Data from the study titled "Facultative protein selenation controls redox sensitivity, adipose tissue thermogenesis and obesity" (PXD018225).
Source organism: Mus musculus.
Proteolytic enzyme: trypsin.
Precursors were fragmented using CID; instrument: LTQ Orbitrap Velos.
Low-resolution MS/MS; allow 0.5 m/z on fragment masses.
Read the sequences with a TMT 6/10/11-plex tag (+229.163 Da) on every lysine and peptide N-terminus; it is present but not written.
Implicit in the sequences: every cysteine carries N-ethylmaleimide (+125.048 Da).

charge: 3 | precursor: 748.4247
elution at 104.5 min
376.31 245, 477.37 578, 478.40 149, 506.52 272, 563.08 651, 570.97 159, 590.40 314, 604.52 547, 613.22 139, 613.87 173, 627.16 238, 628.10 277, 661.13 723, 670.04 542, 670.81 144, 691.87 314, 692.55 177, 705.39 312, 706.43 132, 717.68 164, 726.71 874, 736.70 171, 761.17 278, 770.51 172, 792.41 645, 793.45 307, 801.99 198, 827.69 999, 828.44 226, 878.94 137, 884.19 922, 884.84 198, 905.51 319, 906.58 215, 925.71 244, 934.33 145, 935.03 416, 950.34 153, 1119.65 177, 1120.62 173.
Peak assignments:
376.31,y1
477.37,y2
590.40,y3
705.39,y4
792.41,y5
905.51,y6
1119.65,y8
950.34,y16^2+
506.52,b8^2+
563.08,b9^2+
613.22,b10^2+
670.04,b11^2+
726.71,b12^2+
827.69,b14^2+
884.19,b15^2+
934.33,b16^2+
604.52,b10-18^2+
828.44,y13-17^2+ or y13-18^2+
478.40,y2 iso1
706.43,y4 iso1
793.45,y5 iso1
906.58,y6 iso1
Best match: NGGLGHMN(deam)ITLLSDITK [50%]; else N(deam)GGLGHMNITLLSDITK [45%]
The doubt is over which residue is modified.